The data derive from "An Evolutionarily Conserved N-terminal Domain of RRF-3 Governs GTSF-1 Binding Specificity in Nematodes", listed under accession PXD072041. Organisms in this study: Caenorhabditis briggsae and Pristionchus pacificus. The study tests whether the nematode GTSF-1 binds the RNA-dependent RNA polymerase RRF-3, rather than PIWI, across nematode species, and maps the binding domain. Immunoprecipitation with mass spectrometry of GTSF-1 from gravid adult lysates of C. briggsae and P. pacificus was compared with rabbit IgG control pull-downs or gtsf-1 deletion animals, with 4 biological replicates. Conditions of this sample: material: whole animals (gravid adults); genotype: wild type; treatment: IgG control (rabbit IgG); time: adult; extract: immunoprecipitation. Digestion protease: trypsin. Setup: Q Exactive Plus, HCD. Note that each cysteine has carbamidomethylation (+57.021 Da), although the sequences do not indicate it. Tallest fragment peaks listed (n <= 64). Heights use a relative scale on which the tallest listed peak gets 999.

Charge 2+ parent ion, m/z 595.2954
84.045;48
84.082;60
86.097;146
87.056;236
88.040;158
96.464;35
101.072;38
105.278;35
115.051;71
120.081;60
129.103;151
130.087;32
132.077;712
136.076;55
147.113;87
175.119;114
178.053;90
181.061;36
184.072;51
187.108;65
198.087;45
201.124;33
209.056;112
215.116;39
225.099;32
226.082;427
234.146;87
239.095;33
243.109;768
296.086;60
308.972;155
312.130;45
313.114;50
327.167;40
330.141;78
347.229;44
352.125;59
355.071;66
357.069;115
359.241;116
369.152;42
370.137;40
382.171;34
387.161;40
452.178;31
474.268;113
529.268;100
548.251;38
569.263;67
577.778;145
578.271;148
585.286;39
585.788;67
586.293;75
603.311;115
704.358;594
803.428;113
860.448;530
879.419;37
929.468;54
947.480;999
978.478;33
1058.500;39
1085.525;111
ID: NQSGVTEDALR
P(correct): 0.99
Mods: none; Molecular formula: C47H80N16O20; Monoisotopic mass: 1188.5735 Da; Mass error: +2.3 ppm; Cleavages seen: 8 of 10; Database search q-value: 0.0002; Source protein: Spc-1 (WBGene00112003, A0A2A6CFM8); Location: 2346-2356; Organism: Pristionchus pacificus; Order taken from the database: N1-Q2, A9-L10
Annotation: 84.045 is imm E-H2O | 86.097 is imm L/I | 87.056 is a(1) | 88.040 is imm D | 101.072 is imm Q | 175.119 is y(1) | 201.124 is int. VT | 215.116 is a(2) | 225.099 is b(2)-H2O | 226.082 is b(2)-NH3 | 243.109 is b(2) | 312.130 is b(3)-H2O | 313.114 is b(3)-NH3 | 330.141 is b(3) | 359.241 is y(3) | 369.152 is b(4)-H2O | 370.137 is b(4)-NH3 | 387.161 is b(4) | 474.268 is y(4) | 529.268 is y(10)-H2O^2 | 569.263 is b(6)-H2O | 586.293 is prec-H2O^2 | 603.311 is y(5) | 704.358 is y(6) | 803.428 is y(7) | 860.448 is y(8) | 929.468 is y(9)-H2O | 947.480 is y(9)